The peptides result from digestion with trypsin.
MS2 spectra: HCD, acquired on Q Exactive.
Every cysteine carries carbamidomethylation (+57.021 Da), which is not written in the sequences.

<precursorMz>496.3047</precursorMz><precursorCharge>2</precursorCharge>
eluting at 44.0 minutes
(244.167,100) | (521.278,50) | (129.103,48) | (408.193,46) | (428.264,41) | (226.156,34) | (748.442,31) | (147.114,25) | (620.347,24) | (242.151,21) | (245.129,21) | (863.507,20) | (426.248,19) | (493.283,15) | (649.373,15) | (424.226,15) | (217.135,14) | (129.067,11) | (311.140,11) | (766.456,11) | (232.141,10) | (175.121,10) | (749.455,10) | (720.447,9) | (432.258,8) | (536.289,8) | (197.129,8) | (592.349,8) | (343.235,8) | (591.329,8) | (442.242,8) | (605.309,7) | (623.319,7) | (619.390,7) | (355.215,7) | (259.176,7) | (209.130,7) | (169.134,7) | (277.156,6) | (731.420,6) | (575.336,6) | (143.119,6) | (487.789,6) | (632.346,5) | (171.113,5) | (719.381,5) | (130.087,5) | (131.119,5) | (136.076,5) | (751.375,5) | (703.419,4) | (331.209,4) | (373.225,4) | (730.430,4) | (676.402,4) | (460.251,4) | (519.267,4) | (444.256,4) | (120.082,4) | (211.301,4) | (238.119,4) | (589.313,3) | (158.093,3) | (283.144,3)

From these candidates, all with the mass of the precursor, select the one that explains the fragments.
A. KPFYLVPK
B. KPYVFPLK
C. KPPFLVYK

Candidate A.

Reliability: very strong
Annotation:
120.082 → immonium F
129.103 → y1-H2O
130.087 → y1-NH3
136.076 → immonium Y
147.114 → y1
209.130 → b2-NH3
226.156 → b2
244.167 → y2
343.235 → y3
355.215 → b3-H2O
373.225 → b3
408.193 → int PFY
424.226 → int FYL
432.258 → y7²⁺
487.789 → precursor-NH3²⁺
519.267 → b4-NH3
521.278 → int PFYL
536.289 → b4
619.390 → y5
620.347 → int PFYLV
632.346 → b5-NH3
649.373 → b5
720.447 → a6
730.430 → b6-H2O
731.420 → b6-NH3
748.442 → b6
766.456 → y6
863.507 → y7